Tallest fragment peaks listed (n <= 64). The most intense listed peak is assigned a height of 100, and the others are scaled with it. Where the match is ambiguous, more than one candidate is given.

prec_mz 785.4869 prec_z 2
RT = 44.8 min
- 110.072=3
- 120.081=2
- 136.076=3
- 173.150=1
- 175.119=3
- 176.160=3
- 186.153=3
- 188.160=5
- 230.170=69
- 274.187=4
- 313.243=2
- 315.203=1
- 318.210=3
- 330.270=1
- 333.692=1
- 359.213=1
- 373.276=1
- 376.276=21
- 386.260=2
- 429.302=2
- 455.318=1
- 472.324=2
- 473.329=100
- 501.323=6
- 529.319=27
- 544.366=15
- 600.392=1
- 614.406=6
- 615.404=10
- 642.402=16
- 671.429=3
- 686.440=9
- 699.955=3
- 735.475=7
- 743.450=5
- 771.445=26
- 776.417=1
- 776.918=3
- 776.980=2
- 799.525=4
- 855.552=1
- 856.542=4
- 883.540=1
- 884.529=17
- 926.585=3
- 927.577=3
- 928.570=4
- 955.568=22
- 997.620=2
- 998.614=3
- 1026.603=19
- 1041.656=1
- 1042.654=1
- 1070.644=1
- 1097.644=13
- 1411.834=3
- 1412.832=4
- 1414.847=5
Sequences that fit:
1. [TMT6plex]-AK[Succinyl]LELAAAPK[TMT6plex]: 0.90
Formula: C66[13C]8H126N14[15N]2O20 | Precursor mass error: +3.1 ppm | Intensity explained: 82% | Backbone bonds with an ion: 8 of 9 | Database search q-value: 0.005
Fragment assignments: 230.170 [cleaved tag], 376.276 [y1], 455.318 [y2-H2O], 473.329 [y2], 501.323 [a2], 529.319 [b2], 544.366 [y3], 614.406 [a3], 615.404 [y4], 642.402 [b3], 686.440 [y5], 743.450 [a4], 771.445 [b4], 799.525 [y6], 884.529 [b5], 927.577 [a6], 928.570 [y7], 955.568 [b6], 998.614 [a7], 1026.603 [b7], 1041.656 [y8], 1042.654 [y8 isotope], 1097.644 [b8]

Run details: The sample comes from Mus musculus. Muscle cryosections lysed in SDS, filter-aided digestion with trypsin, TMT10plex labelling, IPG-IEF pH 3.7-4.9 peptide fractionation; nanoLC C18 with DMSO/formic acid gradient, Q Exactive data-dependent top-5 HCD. The sample: strain: C57BL/6 background; material: tibialis anterior muscle; health: mixed: healthy and Duchenne muscular dystrophy models; time: 80 weeks of age; multiplexed genotypes: wild type, mdx, mdx52 (3 mice each); fraction: IEF fraction 49. The enzyme used for digestion was trypsin. The mass spectrometer used was Q Exactive, with HCD as the fragmentation method.